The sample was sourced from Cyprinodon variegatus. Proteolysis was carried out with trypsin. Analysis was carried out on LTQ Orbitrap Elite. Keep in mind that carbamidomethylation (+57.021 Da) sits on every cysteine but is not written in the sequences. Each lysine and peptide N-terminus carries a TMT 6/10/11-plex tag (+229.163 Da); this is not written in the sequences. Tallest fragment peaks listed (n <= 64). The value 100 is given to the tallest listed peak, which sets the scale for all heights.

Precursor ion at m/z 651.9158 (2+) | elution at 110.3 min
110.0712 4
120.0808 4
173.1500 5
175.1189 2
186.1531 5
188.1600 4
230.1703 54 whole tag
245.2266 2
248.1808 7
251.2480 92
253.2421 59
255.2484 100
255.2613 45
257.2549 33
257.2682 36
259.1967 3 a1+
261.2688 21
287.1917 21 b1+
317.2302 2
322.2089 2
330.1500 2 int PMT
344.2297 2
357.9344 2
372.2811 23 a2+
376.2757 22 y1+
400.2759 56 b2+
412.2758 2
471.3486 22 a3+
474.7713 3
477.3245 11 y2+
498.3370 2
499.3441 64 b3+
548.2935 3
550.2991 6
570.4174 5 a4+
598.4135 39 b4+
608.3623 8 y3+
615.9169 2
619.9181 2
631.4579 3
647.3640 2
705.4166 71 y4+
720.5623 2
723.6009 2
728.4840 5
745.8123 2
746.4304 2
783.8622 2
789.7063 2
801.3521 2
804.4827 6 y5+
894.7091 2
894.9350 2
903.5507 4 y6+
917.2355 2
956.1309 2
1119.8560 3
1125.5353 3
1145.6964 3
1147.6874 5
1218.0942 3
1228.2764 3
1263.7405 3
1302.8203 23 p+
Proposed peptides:
#1 GLVVPMTK - 99%
Mods: only the fixed ones; Monoisotopic mass: 1301.8147 Da; Precursor error: +1.8 ppm; Share of listed intensity explained: 46%; Bonds covered: 7 of 7; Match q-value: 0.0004; Source protein: Alpha-aminoadipic semialdehyde synthase, mitochondrial (A0A3Q2FFP1); Position in protein: 845-852; Protein's organism: Cyprinodon variegatus; Neutral mass: 1301.817 Da; Order taken from the database: none